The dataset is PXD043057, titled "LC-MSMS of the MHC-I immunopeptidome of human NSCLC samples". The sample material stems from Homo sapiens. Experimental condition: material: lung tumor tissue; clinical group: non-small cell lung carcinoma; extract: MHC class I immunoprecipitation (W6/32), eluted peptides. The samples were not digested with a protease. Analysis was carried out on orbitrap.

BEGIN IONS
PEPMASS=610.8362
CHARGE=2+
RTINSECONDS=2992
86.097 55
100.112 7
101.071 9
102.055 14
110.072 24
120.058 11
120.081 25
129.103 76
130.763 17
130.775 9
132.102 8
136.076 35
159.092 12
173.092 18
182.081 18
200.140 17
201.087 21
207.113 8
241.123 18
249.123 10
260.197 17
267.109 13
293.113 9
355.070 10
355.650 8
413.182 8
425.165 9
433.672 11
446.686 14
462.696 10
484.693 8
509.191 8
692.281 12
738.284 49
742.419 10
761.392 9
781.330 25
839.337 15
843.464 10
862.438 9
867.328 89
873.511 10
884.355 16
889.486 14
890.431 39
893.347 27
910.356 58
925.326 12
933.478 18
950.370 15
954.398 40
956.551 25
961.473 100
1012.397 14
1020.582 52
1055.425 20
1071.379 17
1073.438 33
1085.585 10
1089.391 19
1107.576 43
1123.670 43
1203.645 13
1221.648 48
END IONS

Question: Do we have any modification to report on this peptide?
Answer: No modifications to list.

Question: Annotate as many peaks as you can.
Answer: 132.10 (y1 +L) | 260.20 (y2 +K) | 873.51 (y8) | 1020.58 (y9 +F) | 201.09 (b2 +AE) | 890.43 (b8) | 961.47 (b9 +A) | 173.09 (a2) | 862.44 (a8) | 933.48 (a9) | 86.10 (immonium L/I) | 102.06 (immonium E) | 120.08 (immonium F)

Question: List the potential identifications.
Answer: AEFAERSVAKL (confident, 99%)